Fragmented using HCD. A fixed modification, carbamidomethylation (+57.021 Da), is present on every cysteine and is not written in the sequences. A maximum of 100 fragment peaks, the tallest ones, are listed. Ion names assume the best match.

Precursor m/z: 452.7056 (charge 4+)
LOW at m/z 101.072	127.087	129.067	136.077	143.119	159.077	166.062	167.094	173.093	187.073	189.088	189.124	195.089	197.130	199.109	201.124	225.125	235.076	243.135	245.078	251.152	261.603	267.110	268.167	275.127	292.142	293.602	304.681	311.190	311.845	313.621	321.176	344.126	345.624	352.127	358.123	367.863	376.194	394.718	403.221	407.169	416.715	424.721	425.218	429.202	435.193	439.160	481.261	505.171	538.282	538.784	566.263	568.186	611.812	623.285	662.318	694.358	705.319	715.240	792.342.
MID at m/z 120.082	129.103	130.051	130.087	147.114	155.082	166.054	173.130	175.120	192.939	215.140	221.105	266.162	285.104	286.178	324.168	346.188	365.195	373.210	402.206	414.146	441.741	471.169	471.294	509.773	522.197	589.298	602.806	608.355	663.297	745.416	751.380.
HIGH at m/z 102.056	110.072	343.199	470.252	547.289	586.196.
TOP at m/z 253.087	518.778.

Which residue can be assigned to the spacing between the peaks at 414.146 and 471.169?
The residue mass of glycine (G) is 57.021, which matches the gap of 57.023.

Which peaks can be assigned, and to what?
[(518.778, "y(10) 2+"), (110.072, "H immonium"), (102.056, "E immonium"), (586.196, "b(5)"), (547.289, "y(11) 2+"), (470.252, "y(9) 2+"), (343.199, "y(4)"), (346.188, "y(10) 3+"), (285.104, "b(2)"), (221.105, "b(2)-CH4SO"), (522.197, "b(5)-CH4SO"), (155.082, "int GP"), (441.741, "y(8) 2+"), (471.294, "y(5)"), (266.162, "int HK"), (602.806, "y(12)-H2O 2+"), (745.416, "y(7)"), (414.146, "b(3)"), (608.355, "y(6)"), (365.195, "y(11) 3+"), (373.210, "y(7) 2+"), (471.169, "b(4)"), (267.110, "int HE"), (292.142, "int PGH"), (304.681, "y(6) 2+"), (127.087, "int GP-CO"), (187.073, "int EG"), (429.202, "int PGHH"), (293.602, "b(5) 2+"), (195.089, "int GH"), (268.167, "int PGL"), (189.124, "y(2)"), (159.077, "int EG-CO"), (167.094, "int GH-CO"), (694.358, "int PGHHHK"), (275.127, "int HH"), (358.123, "b(6) 2+"), (407.169, "b(4)-CH4SO"), (715.240, "b(6)"), (568.186, "b(5)-H2O"), (611.812, "y(12) 2+"), (245.078, "int DE"), (439.160, "int HEGD"), (403.221, "int HHK"), (566.263, "int PGHHH")]

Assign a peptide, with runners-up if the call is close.
M[Oxidation]HEGDEGPGHHHKPGLG, confident, 99%

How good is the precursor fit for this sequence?
The m/z calculates to 452.7037, so the error is +4.2 ppm.

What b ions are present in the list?
b2, b3, b4, b5 and b6.

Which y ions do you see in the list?
y2, y4, y5, y6, y7, y8, y9, y10, y11 and y12.

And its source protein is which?
Protein S100-A9 (S100A9, P06702), residues 94 to 110.